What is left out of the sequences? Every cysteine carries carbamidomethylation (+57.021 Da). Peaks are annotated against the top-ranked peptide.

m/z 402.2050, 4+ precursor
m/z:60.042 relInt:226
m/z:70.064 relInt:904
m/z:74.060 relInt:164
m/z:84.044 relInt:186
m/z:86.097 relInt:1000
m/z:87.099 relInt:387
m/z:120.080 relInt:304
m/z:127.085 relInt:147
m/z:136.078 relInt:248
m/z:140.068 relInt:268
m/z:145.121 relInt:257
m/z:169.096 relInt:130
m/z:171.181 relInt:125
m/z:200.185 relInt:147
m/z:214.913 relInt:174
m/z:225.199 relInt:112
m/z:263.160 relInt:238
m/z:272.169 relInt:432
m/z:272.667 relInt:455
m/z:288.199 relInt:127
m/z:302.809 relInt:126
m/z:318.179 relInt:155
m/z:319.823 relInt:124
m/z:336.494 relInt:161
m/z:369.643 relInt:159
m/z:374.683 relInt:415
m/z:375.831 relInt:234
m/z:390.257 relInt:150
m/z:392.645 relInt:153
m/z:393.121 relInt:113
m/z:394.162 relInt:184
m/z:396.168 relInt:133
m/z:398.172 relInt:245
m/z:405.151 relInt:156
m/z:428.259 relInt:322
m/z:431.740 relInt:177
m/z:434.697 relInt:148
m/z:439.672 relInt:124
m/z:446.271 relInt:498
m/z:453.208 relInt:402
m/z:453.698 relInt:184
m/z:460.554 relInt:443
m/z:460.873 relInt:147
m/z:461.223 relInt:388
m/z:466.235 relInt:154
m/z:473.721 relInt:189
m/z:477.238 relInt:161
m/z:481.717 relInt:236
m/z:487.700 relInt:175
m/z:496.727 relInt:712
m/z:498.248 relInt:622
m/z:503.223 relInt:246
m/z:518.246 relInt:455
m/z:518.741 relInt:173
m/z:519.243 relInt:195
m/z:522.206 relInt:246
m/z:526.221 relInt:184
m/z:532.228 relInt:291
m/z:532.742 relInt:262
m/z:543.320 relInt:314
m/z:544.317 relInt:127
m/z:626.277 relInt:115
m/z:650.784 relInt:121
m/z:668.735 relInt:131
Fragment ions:
mz,ion
288.199,y2
446.271,y4
543.320,y5
272.169,y5²⁺
434.697,y8²⁺
518.741,y10²⁺
626.277,y12²⁺
428.259,y4-H2O
263.160,y5-H2O²⁺
70.064,P immonium
74.060,T immonium
86.097,L/I immonium
519.243,y10²⁺ isotope
Shortlist:
1) IIGATNPAESAPGTIR and a calcium ion in place of two protons (+37.947 Da), position not fixed by the fragments | weak
Observed mass: 1604.791 Da

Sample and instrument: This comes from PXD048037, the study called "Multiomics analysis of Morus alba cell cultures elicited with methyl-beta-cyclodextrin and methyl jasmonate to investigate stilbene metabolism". Species of origin: Morus alba. Sample details: material: suspension culture cells; extract: total protein, phenol extraction, tryptic digest. Protease: trypsin. Instrument = 6550 iFunnel Q-TOF LC/MS; fragmentation = CID.